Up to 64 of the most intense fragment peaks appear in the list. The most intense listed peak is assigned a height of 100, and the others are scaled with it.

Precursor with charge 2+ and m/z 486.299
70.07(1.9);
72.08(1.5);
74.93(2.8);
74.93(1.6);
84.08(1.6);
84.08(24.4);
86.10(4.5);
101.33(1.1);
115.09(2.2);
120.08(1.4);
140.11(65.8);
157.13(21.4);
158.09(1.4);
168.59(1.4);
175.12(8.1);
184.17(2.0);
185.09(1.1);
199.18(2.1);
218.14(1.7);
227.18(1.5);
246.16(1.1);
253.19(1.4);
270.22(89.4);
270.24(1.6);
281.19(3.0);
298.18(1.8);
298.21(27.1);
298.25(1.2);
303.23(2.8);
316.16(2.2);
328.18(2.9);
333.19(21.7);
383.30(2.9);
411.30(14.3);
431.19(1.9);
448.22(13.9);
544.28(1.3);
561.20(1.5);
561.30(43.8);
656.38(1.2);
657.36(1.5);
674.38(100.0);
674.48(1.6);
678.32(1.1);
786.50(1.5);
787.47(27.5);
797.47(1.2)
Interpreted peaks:
y1: 175.12
y2: 246.16
y3: 333.19
y4: 448.22
y5: 561.30
y6: 674.38
y7: 787.47
b2: 298.21
b3: 411.30
y1-NH3: 158.09
y3-NH3: 316.16
y4-NH3: 431.19
y5-NH3: 544.28
y6-NH3: 657.36
b2-NH3: 281.19
a1: 157.13
a2: 270.22
a3: 383.30
LI-CO internal: 199.18
LI internal: 227.18
immonium L/I: 86.10
Leading candidate: K(+56.03)LILDSAR
Est. probability: 85%
PTMs: propionylation on K1; Elemental formula: C43H78N12O13; Calculated monoisotopic mass: 970.5811 Da; Explained intensity: 75%; Bond coverage: 7 of 7; Neutral mass: 970.583 Da; Order not fixed by the main ion series: none

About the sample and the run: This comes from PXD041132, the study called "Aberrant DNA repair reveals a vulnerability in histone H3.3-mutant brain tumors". The biological material was derived from Homo sapiens. Peptides were generated by digestion with trypsin. Spectra from Q Exactive HF, fragmentation method HCD.